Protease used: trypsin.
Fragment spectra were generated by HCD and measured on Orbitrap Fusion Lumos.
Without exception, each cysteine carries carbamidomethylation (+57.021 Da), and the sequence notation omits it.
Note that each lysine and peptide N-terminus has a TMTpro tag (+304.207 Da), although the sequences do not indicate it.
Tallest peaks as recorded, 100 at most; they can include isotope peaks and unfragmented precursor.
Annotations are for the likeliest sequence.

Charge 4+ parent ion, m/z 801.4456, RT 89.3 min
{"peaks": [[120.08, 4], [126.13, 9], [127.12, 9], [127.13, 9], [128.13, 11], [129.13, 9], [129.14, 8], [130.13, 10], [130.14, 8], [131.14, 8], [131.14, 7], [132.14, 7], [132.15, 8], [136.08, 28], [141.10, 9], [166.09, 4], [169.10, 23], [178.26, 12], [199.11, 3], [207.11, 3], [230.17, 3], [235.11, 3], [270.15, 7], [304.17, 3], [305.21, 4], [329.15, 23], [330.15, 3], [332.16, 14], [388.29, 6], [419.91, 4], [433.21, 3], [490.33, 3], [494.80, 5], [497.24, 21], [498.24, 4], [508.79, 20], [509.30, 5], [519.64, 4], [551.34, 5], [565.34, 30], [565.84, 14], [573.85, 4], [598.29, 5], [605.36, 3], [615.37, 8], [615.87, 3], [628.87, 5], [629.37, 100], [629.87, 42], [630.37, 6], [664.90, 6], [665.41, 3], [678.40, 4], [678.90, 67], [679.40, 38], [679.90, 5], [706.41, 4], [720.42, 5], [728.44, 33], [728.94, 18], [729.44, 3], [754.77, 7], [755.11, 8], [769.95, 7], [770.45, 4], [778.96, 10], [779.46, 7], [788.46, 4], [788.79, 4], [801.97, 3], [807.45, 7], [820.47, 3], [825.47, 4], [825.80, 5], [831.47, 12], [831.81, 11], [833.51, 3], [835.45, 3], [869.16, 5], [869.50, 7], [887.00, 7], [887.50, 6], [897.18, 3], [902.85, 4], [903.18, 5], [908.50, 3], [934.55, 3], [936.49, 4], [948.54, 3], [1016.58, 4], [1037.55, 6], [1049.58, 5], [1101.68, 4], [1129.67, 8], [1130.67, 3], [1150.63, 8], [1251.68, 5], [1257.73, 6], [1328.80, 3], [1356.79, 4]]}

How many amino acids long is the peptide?
24 residues in total.

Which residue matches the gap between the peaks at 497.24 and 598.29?
The observed gap, 101.05, agrees with the residue mass of threonine (T), 101.05.

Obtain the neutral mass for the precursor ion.
3201.753 Da, from (m/z − 1.00728) × 4.

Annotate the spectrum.
y(1): 166.09
y(2): 329.15
y(4): 497.24
y(5): 598.29
y(16)^2: 1037.55
b(7): 1016.58
b(7)^2: 508.79
b(8): 1129.67
b(8)^2: 565.34
b(9): 1257.73
b(9)^2: 629.37
b(10): 1356.79
b(10)^2: 678.90
b(11)^2: 728.44
b(12)^2: 778.96
b(14)^2: 887.00
b(16)^3: 754.77
b(17)^3: 788.46
b(18)^3: 831.47
b(19)^3: 869.16
b(20)^3: 902.85
b(12)-H2O^2: 769.95
b(13)-H2O^2: 820.47
a(8): 1101.68
a(10): 1328.80
internal PA-CO: 141.10
internal PA: 169.10
internal TP: 199.11
internal AY-CO: 207.11
internal AY: 235.11
internal TPA: 270.15
internal PAY: 332.16
internal TPAY: 433.21
internal GK: 490.33
internal DGK: 605.36
internal TDGK: 706.41
internal GKTE: 720.42
imm. F: 120.08
imm. Y: 136.08
whole tag: 305.21
reporter ion: 126.13
reporter ion: 127.12
reporter ion: 127.13
reporter ion: 128.13
reporter ion: 129.13
reporter ion: 129.14
reporter ion: 130.13
reporter ion: 130.14
reporter ion: 131.14
reporter ion: 131.14
reporter ion: 132.14
reporter ion: 132.15
y(2) 13C: 330.15
y(4) 13C: 498.24
b(7)^2 13C: 509.30
b(8)^2 13C: 565.84
b(9)^2 13C: 629.87
b(9)^2 13C2: 630.37
b(10)^2 13C: 679.40
b(10)^2 13C2: 679.90
b(11)^2 13C: 728.94
b(11)^2 13C2: 729.44
b(16)^3 13C: 755.11
b(12)-H2O^2 13C: 770.45
b(12)^2 13C: 779.46
b(17)^3 13C: 788.79
b(18)^3 13C: 831.81
b(19)^3 13C: 869.50
b(14)^2 13C: 887.50
b(20)^3 13C: 903.18
b(8) 13C: 1130.67

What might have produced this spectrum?
RPNSGSLIQVVTTDGKTELTPAYF
ID confidence: very high, 99%

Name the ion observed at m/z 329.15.
m/z: 329.15 | Ion: y(2) | Description: the last 2 residues (YF), charge 1+

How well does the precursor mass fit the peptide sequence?
A theoretical m/z of 801.4455 puts the error at +0.1 ppm.

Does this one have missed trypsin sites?
It contains 1, located after K16.

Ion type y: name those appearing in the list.
y1, y2, y4, y5 and y16.